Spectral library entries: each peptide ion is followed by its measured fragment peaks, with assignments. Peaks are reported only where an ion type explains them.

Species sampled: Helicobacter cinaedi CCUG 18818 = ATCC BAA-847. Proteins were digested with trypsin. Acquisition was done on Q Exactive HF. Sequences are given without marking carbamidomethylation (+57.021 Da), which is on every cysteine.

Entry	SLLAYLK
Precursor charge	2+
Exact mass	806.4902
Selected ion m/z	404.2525
#m/z (Th)	Relative intensity	assignment
129.103	8	y1-H2O
130.086	6	y1-NH3
136.076	19	immonium Y
147.113	13	y1
157.134	5	int LA-CO
173.128	100	a2
185.128	5	int LA
201.124	16	b2
207.112	3	int AY-CO
235.106	6	int AY
242.187	3	y2-H2O
249.160	5	int YL-CO
260.197	19	y2
277.155	2	int YL
348.191	24	int LAY
423.262	12	y3
461.276	3	int LLAY
494.297	20	y4
607.382	36	y5
$$$$
Probability correct: 99%

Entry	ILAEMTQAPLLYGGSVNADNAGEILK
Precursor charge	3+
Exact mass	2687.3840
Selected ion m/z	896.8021
#m/z (Th)	Relative intensity	assignment
129.102	13	y1-H2O
130.086	14	y1-NH3
136.076	82	immonium Y
147.113	27	y1
183.150	14	int PL-CO
186.087	12	int NA
199.180	32	a2
201.087	11	int AE
211.143	19	int PL
221.092	12	int YG
227.175	30	b2
260.196	21	y2
278.114	8	int YGG
298.211	14	b3
301.151	10	int TQA
314.172	10	int LAE
324.228	19	int PLL
373.281	17	y3
427.254	11	b4
559.347	26	y5
630.386	18	y6
744.428	33	y7
787.405	18	b7
840.432	18	b8-H2O
841.425	10	b8-NH3
858.438	62	b8
859.448	68	y8
930.489	42	y9
955.501	12	b9
1027.504	18	y10-NH3
1044.532	100	y10
1050.557	14	b10-H2O
1068.579	28	b10
1143.597	20	y11
1181.667	17	b11
1230.634	11	y12
1287.651	18	y13
1327.657	11	y14-NH3
1344.676	45	y14
1507.740	19	y15
$$$$
Probability correct: 99%

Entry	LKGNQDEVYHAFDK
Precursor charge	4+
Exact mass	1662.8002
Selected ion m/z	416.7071
#m/z (Th)	Relative intensity	assignment
101.072	7	immonium Q
102.055	11	immonium E
110.072	45	immonium H
120.081	30	immonium F
129.102	100	y1-H2O
130.086	31	y1-NH3
136.076	39	immonium Y
147.113	32	y1
209.105	11	int HA
217.082	7	int DE-CO
242.185	7	b2
244.130	5	y2-H2O
245.075	10	int DE
262.140	16	y2
273.134	5	int YH-CO
301.128	15	int YH
309.155	18	y5 2+
372.163	10	int YHA
390.686	18	y6 2+
391.195	9	y3-H2O
409.210	13	y3
413.250	6	b4
440.215	7	y7 2+
462.241	6	y4-H2O
471.196	7	int HAFD
480.247	34	y4
495.738	13	y8-H2O 2+
617.305	26	y5
780.368	20	y6
$$$$
Probability correct: 99%

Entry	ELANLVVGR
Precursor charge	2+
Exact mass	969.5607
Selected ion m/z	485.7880
#m/z (Th)	Relative intensity	assignment
102.056	7	a1
129.102	17	int VG-CO
157.097	14	int VG
158.091	9	y1-NH3
175.119	21	y1
186.087	25	int AN
200.139	9	int NL-CO
215.114	10	y2-NH3
215.139	93	a2
225.123	15	b2-H2O
228.134	8	int NL
232.140	31	y2
243.134	27	b2
256.165	6	int VVG
296.160	12	b3-H2O
299.171	13	int LAN
314.180	10	y3-NH3
327.204	13	int NLV
331.209	79	y3
410.204	16	b4-H2O
411.187	5	b4-NH3
426.272	6	int NLVV
430.277	90	y4
523.287	24	b5-H2O
543.361	51	y5
657.405	64	y6
711.414	15	y7-NH3
728.441	100	y7
$$$$
Probability correct: 99%